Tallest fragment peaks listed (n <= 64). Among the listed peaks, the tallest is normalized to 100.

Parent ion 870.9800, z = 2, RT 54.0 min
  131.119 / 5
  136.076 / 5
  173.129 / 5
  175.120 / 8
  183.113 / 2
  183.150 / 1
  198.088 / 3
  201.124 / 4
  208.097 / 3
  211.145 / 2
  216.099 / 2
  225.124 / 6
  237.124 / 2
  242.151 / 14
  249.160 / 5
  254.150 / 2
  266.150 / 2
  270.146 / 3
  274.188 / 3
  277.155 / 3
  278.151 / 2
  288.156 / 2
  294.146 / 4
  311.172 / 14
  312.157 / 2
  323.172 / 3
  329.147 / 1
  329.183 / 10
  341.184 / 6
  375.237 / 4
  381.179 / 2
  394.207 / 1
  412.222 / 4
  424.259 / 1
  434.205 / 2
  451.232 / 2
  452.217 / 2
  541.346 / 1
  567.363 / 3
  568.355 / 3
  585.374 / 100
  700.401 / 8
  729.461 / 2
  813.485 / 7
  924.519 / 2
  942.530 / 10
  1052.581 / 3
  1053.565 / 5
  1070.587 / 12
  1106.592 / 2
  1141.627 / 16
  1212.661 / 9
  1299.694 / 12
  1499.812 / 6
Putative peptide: LQSLSAAQELDPLTVR - near certain
Modifications: none | Theoretical neutral mass: 1739.9418 Da | Mass error: +2.1 ppm | Source protein: Adenylyltransferase and sulfurtransferase MOCS3 (MOCS3, O95396) | Position in protein: 425-440 | Protein's organism: Homo sapiens
Annotation: 175.120 -> y1 | 274.188 -> y2 | 375.237 -> y3 | 585.374 -> y5 | 700.401 -> y6 | 813.485 -> y7 | 942.530 -> y8 | 1070.587 -> y9 | 1141.627 -> y10 | 1212.661 -> y11 | 1299.694 -> y12 | 1499.812 -> y14 | 242.151 -> b2 | 329.183 -> b3 | 567.363 -> y5-H2O | 924.519 -> y8-H2O | 1052.581 -> y9-H2O | 1053.565 -> y9-NH3 | 225.124 -> b2-NH3 | 311.172 -> b3-H2O | 312.157 -> b3-NH3 | 424.259 -> b4-H2O | 173.129 -> SL-CO internal | 183.113 -> SL-H2O internal | 183.150 -> PL-CO internal | 198.088 -> QS-H2O internal | 201.124 -> SL internal | 211.145 -> PL internal | 216.099 -> QS internal | 270.146 -> SLS-H2O internal | 288.156 -> SLS internal | 329.147 -> AQE internal

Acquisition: Origin (species): Homo sapiens. Which fragmentation method? HCD.